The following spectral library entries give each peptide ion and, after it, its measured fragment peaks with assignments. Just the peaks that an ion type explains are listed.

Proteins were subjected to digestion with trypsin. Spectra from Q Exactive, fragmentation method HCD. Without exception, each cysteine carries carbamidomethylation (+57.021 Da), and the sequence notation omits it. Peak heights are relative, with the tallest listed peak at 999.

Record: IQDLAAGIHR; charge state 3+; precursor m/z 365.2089
110.07|87 immonium H
175.12|520 y1
312.18|112 y2
329.18|144 a3
339.17|89 b3-H2O
340.15|287 b3-NH3
357.18|999 b3
359.20|762 parent-H2O+++
470.26|138 b4
482.28|424 y4
553.32|449 y5
624.36|387 y6
737.43|118 y7
Conf.: very strong